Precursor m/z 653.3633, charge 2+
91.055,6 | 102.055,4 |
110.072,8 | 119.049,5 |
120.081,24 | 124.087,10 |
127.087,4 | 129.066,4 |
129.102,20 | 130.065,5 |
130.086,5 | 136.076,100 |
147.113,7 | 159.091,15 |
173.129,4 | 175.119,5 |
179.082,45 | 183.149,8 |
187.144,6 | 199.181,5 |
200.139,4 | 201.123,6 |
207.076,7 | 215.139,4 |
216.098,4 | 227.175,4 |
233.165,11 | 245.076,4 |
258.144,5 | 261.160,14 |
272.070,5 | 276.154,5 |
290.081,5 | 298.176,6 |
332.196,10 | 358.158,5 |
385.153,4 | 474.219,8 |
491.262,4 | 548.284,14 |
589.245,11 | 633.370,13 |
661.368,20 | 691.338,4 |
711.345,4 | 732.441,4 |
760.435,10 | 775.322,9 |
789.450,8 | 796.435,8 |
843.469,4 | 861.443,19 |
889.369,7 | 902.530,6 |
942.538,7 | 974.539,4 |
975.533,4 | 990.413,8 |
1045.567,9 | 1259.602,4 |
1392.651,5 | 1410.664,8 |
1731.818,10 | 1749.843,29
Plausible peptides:
  FLAIGLSDNTVR	fairly high
Modified residues: none
Calculated mass: 1304.7089 Da
Precursor mass error: +2.4 ppm
Bond coverage: 5 of 11
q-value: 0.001
Organism: Nematostella vectensis
Measured neutral mass: 1304.712 Da
Residues the ladder does not order: F1-L2, G5-L6, S7-V11
Matched peaks: 120.081 imm. F, 175.119 y1, 233.165 a2, 261.160 b2, 332.196 b3, 691.338 y6, 861.443 y8, 1045.567 y10

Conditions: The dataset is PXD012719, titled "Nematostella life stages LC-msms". The sample derives from Nematostella vectensis. The digesting enzyme was trypsin. What were the spectra measured on? Q Exactive. Processing: isotope clusters collapsed and converted to charge 1; other peaks left as measured.